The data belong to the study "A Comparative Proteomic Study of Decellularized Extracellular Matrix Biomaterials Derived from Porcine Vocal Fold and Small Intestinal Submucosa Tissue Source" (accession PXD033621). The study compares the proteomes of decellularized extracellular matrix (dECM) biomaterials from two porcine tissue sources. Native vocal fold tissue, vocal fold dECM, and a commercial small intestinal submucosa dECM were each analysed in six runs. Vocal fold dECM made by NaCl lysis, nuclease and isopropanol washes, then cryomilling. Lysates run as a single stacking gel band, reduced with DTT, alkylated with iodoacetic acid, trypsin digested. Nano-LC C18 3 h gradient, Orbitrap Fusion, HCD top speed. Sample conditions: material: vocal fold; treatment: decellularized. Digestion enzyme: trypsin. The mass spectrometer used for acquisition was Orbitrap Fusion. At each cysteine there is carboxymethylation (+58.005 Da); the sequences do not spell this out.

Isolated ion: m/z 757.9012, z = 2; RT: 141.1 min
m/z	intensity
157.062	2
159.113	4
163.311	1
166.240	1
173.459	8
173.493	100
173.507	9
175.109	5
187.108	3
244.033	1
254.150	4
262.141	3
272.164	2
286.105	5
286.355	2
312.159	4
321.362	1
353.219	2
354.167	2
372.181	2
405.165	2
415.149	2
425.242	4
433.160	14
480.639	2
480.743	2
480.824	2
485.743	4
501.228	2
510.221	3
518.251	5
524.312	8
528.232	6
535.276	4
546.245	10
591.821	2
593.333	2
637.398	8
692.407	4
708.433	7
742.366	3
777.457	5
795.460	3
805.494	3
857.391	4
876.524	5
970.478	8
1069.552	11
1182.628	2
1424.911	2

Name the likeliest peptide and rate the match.
#1 SSEELPVDIVLASVG (confidence 99%)

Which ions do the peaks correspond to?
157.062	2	b2-H2O
159.113	4	?
163.311	1	?
166.240	1	?
173.459	8	?
173.493	100	?
173.507	9	?
175.109	5	y2
187.108	3	?
244.033	1	?
254.150	4	LAS-H2O internal
262.141	3	y3
272.164	2	LAS internal
286.105	5	b3-H2O
286.355	2	?
312.159	4	PVD internal
321.362	1	?
353.219	2	?
354.167	2	EEL-H2O internal
372.181	2	EEL internal
405.165	2	a4
415.149	2	b4-H2O
425.242	4	LPVD internal
433.160	14	b4
480.639	2	?
480.743	2	?
480.824	2	?
485.743	4	?
501.228	2	?
510.221	3	?
518.251	5	a5
524.312	8	PVDIV internal
528.232	6	b5-H2O
535.276	4	?
546.245	10	b5
591.821	2	?
593.333	2	?
637.398	8	PVDIVL internal
692.407	4	?
708.433	7	?
742.366	3	b7
777.457	5	?
795.460	3	?
805.494	3	?
857.391	4	b8
876.524	5	?
970.478	8	b9
1069.552	11	b10
1182.628	2	b11
1424.911	2	?

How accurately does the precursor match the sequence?
Taking 757.9011 as the calculated m/z, the error equals +0.2 ppm.